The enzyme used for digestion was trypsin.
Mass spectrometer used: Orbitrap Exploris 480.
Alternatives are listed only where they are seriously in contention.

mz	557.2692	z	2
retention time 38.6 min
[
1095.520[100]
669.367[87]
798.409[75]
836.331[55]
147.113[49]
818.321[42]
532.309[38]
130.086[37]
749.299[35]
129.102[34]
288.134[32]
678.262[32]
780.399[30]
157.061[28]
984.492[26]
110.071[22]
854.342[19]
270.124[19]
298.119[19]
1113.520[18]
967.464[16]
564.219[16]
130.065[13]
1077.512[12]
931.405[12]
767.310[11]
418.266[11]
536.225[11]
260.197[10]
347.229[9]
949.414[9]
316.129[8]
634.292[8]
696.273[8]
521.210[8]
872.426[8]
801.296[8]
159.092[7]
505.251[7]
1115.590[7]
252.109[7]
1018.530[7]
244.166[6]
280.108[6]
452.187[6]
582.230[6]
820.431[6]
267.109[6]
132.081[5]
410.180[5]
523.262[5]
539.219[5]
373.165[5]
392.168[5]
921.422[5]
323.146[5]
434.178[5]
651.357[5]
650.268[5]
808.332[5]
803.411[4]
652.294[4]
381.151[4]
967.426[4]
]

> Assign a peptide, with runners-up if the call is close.
1. EWEHNASIK (near certain)

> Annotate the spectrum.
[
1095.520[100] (?)
669.367[87] (y6)
798.409[75] (y7)
836.331[55] (b7-H2O)
147.113[49] (y1)
818.321[42] (?)
532.309[38] (y5)
130.086[37] (y1-NH3)
749.299[35] (b6-H2O)
129.102[34] (y1-H2O)
288.134[32] (a2)
678.262[32] (b5-H2O)
780.399[30] (y7-H2O)
157.061[28] (?)
984.492[26] (y8)
110.071[22] (imm(H))
854.342[19] (b7)
270.124[19] (?)
298.119[19] (b2-H2O)
1113.520[18] (?)
967.464[16] (y8-NH3)
564.219[16] (b4-H2O)
130.065[13] (?)
1077.512[12] (?)
931.405[12] (?)
767.310[11] (b6)
418.266[11] (y4)
536.225[11] (?)
260.197[10] (y2)
347.229[9] (y3)
949.414[9] (b8-H2O)
316.129[8] (b2)
634.292[8] (?)
696.273[8] (b5)
521.210[8] (?)
872.426[8] (?)
801.296[8] (?)
159.092[7] (imm(W))
505.251[7] (?)
1115.590[7] (?)
252.109[7] (int HN)
1018.530[7] (?)
244.166[6] (?)
280.108[6] (?)
452.187[6] (int EHNA)
582.230[6] (b4)
820.431[6] (?)
267.109[6] (int EH)
132.081[5] (?)
410.180[5] (int HNAS)
523.262[5] (?)
539.219[5] (?)
373.165[5] (?)
392.168[5] (?)
921.422[5] (?)
323.146[5] (int HNA)
434.178[5] (?)
651.357[5] (y6-H2O)
650.268[5] (?)
808.332[5] (?)
803.411[4] (?)
652.294[4] (?)
381.151[4] (int EHN)
967.426[4] (b8)
]

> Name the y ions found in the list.
y1, y2, y3, y4, y5, y6, y7 and y8.

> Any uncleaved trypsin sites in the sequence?
No, none.

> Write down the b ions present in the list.
b2, b4, b5, b6, b7 and b8.

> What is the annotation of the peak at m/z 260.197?
m/z 260.197: y2, the last 2 residues (IK), charge 1+.